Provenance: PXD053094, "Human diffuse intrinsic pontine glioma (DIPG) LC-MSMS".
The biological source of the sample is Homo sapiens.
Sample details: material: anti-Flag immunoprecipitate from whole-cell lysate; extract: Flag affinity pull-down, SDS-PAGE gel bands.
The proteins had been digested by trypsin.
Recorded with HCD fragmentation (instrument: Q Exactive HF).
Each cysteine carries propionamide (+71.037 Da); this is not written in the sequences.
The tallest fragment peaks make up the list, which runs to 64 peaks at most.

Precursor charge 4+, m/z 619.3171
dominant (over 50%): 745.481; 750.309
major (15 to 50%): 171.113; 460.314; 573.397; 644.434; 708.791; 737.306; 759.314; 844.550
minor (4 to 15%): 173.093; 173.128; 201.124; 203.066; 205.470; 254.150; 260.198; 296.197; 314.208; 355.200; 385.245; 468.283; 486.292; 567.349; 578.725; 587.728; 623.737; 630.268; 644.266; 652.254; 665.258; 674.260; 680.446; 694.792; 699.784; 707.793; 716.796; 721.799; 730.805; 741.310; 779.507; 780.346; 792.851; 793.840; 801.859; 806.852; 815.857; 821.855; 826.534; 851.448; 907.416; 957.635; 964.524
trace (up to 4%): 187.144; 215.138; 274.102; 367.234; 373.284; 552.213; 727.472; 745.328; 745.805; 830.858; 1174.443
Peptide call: AVSDASAGDYGSAIETLVTAISLIK with a sodium ion in place of a proton (+21.982 Da) (unlocalised)
Match confidence: uncertain, 40%
Neutral mass: 2473.239 Da
Matched peaks: 171.113 -> b2 | 173.093 -> int TA | 173.128 -> int VT-CO | 187.144 -> y3²⁺ | 201.124 -> int VT | 203.066 -> int SD | 215.138 -> int TL | 260.198 -> y2 | 274.102 -> int SDA | 314.208 -> y6-NH3²⁺ | 373.284 -> y3 | 385.245 -> int LVTA | 460.314 -> y4 | 573.397 -> y5 | 644.434 -> y6 | 727.472 -> y7-H2O | 745.481 -> y7 | 826.534 -> y8-H2O | 844.550 -> y8 | 957.635 -> y9